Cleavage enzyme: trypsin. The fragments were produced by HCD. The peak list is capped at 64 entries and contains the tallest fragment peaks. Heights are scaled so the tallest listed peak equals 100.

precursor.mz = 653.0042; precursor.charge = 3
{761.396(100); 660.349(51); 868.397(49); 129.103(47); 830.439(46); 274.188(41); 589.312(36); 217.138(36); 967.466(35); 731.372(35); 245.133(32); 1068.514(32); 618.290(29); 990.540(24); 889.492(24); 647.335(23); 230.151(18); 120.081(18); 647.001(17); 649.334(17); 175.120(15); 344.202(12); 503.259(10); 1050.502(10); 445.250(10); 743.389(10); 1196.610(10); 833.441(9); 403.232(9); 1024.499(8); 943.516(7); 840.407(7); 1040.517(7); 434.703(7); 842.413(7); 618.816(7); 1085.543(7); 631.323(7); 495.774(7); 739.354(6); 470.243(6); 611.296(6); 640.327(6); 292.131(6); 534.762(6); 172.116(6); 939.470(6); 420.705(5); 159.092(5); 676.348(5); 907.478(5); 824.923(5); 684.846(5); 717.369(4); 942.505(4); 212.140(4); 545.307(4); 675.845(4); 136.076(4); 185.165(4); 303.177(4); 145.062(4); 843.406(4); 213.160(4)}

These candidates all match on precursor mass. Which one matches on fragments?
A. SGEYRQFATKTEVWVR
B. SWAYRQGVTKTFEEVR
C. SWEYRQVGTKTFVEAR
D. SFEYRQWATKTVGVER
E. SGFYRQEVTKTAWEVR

E fits best.

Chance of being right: 99%
Ions assigned: {"y1": 175.120, "y2": 274.188, "y3": 403.232, "y4": 589.312, "y5": 660.349, "y6": 761.396, "y7": 889.492, "y7^2": 445.250, "y8": 990.540, "y8^2": 495.774, "y9^2": 545.307, "y13^2": 833.441, "b2": 145.062, "b3": 292.131, "b5": 611.296, "b6": 739.354, "b7": 868.397, "b7^2": 434.703, "b8": 967.466, "b9": 1068.514, "b9^2": 534.762, "b10": 1196.610, "b11^2": 649.334, "b12^2": 684.846, "b14^2": 842.413, "y6-H2O": 743.389, "y13-NH3^2": 824.923, "b9-H2O": 1050.502, "b11-H2O^2": 640.327, "b12-H2O^2": 675.845, "a7": 840.407, "a8": 939.470, "a9": 1040.517, "prec-H2O^3": 647.001, "prec-NH3^3": 647.335, "internal-TK-H2O": 212.140, "internal-TK": 230.151, "immonium F": 120.081, "immonium Y": 136.076, "immonium W": 159.092, "b12-H2O^2 M+1": 676.348}